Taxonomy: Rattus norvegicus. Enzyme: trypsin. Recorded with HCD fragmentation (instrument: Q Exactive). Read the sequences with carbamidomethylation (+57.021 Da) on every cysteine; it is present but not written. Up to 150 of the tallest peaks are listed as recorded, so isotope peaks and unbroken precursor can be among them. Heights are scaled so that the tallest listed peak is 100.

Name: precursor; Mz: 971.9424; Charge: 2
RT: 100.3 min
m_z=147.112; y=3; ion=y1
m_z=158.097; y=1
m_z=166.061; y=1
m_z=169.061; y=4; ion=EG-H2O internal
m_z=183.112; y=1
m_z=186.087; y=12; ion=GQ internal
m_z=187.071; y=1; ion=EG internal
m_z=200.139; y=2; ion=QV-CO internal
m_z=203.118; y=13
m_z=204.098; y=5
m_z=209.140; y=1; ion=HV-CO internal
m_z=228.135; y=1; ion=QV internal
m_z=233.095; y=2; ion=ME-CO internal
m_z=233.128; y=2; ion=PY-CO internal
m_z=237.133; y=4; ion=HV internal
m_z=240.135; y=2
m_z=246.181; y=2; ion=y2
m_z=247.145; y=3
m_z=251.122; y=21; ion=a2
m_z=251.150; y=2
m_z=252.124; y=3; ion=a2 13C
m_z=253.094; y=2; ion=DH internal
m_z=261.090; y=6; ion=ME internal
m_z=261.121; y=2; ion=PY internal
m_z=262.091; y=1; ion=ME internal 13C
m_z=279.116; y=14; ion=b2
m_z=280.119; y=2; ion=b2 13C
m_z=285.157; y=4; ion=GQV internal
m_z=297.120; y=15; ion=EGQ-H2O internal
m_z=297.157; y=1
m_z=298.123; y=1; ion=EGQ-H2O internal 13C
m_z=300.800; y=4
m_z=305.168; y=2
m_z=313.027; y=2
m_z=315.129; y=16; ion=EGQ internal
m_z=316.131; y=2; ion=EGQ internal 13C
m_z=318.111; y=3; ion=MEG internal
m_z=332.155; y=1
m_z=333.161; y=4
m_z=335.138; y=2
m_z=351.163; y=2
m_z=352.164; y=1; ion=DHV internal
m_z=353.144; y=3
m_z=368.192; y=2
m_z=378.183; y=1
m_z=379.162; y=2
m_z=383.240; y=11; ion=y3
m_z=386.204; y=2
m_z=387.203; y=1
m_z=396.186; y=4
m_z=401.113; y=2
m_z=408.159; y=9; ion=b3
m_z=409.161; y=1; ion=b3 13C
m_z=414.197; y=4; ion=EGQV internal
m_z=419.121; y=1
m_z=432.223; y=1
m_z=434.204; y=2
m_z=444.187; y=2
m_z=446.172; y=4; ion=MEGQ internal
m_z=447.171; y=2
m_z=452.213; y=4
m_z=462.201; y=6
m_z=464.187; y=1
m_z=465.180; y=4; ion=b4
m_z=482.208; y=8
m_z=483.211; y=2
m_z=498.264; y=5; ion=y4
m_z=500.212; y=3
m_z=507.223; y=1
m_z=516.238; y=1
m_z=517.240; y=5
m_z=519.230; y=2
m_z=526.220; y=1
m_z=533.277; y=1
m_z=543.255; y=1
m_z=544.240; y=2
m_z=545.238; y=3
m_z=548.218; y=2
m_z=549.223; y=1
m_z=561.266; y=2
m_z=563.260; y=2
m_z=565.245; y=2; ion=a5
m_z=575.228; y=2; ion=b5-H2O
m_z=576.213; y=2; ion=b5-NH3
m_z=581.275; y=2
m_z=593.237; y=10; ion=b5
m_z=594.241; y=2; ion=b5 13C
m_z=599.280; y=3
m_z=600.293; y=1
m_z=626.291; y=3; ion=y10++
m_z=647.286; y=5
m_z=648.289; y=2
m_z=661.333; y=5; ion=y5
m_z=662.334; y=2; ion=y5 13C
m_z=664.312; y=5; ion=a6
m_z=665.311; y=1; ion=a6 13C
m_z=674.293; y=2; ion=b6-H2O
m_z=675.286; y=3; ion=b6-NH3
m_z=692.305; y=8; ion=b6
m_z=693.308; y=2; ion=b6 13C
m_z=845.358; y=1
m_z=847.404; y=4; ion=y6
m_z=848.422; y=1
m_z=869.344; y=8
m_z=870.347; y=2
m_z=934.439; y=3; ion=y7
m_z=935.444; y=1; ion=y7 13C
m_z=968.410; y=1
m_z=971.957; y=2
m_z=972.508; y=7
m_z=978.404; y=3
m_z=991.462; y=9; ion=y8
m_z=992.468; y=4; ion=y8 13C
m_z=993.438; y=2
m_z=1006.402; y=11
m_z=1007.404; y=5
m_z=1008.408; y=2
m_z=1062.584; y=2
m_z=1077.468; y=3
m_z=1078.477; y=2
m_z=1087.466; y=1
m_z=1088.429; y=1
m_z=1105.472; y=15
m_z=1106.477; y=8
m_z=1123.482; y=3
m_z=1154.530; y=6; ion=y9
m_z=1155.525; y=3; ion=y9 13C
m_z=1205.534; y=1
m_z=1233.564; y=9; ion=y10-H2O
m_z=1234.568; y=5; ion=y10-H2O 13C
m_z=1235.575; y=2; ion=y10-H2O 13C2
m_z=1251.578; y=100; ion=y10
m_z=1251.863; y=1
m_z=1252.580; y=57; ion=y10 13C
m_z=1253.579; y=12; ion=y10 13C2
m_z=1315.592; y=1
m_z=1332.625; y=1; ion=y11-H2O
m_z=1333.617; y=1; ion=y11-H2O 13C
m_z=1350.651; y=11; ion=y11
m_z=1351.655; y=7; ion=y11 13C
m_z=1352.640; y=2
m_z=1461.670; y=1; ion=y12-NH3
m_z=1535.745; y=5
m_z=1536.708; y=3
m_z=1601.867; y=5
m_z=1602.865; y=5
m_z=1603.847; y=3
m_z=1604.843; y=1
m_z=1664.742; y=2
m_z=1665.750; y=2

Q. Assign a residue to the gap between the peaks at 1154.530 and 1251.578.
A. That is a gap of 97.048, so it matches proline (P) (residue mass 97.053).

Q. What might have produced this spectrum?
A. FMEGQVPYGSWYDHVK
Probability: 0.99
Close rivals: none

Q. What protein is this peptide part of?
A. Sulfotransferase 1E1 (Sult1e1, P52844), residues 162 to 177 (shared; other genes: 1).

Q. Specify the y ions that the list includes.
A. y1, y2, y3, y4, y5, y6, y7, y8, y9, y10 and y11.

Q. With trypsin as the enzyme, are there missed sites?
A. None present.